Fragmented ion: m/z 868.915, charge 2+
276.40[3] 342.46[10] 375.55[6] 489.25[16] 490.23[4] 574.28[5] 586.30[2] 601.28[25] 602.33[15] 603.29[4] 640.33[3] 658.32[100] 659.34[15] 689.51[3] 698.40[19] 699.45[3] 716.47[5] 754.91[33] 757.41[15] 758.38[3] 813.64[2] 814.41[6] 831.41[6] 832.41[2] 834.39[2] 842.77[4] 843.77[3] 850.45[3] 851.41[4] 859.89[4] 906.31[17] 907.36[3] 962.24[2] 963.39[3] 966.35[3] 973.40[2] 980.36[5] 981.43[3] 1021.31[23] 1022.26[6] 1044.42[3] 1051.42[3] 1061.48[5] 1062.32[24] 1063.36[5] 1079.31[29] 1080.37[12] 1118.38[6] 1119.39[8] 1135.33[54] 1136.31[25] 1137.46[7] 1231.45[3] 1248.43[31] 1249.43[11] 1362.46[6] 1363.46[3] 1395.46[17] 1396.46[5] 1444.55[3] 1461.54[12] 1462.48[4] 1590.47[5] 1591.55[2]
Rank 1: DILFLNDC[+45.9877]VGPEVEK
Est. probability: 99%
Chemical formula: C76H121N17O25S2
Share of listed intensity explained: 84%
Organism: Bemisia tabaci
Neutral mass: 1735.815 Da
Peak annotations:
y5: 601.28
y6: 658.32
y7: 757.41
y8: 906.31
y9: 1021.31
y10: 1135.33
y11: 1248.43
y12: 1395.46
y13++: 754.91
b4: 489.25
b6: 716.47
b7: 831.41
b8: 980.36
b9: 1079.31
b12: 1362.46
b13: 1461.54
b14: 1590.47
y6-H2O: 640.33
y11-NH3: 1231.45
b7-NH3: 814.41
b8-H2O: 962.24
b8-NH3: 963.39
b9-H2O: 1061.48
b9-NH3: 1062.32
b10-NH3: 1119.39
b13-NH3: 1444.55
a5: 574.28
a9: 1051.42
b6-H2O or y12++: 698.40
precursor-H2O++: 859.89
b4 M+1: 490.23
y6 M+1: 659.34
y7 M+1: 758.38
b7 M+1: 832.41
y8 M+1: 907.36
b8 M+1: 981.43
y9 M+1: 1022.26
b9-NH3 M+1: 1063.36
b9 M+1: 1080.37
y11 M+1: 1249.43
b12 M+1: 1363.46
y12 M+1: 1396.46
b13 M+1: 1462.48
b14 M+1: 1591.55

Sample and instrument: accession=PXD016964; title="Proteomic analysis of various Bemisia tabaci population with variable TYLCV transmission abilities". The sample is from Bemisia tabaci. Sample conditions: material: whole adult insects; medium: cotton seedlings. Digestion of the proteins employed trypsin. Run on LTQ Orbitrap Velos. Fragment tolerance: 0.5 m/z.